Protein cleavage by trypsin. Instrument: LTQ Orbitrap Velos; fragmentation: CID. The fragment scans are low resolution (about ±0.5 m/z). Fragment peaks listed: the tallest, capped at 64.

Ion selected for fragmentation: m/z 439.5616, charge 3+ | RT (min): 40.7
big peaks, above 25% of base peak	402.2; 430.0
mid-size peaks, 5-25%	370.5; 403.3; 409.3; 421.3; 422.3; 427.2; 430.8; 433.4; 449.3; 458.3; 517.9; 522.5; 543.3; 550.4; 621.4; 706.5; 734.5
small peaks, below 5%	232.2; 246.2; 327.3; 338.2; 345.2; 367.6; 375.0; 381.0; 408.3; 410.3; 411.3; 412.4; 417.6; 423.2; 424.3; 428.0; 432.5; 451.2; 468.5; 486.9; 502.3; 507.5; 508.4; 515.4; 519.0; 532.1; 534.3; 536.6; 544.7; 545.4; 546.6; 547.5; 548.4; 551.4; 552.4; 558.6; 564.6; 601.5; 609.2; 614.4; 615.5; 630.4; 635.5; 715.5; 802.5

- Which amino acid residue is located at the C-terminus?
  Arginine [R].

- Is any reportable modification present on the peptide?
  The answer is no.

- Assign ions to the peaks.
  232.2 = y2, 345.2 = y3, 402.2 = y4, 515.4 = y5, 802.5 = b7, 449.3 = b8-H2O++, 430.0 = y9++ or a3, 458.3 = b3 or b8++, 403.3 = y4 13C

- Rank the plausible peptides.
  WRDAADSLGLGR
Assignment confidence: 98%
Next best: none

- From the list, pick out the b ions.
  b7.

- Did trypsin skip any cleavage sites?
  After R2; 1 in total.

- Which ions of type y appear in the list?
  y2, y3, y4 and y5.

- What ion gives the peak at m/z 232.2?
  At m/z 232.2: y2, corresponding to the last 2 residues (GR), charge 1+.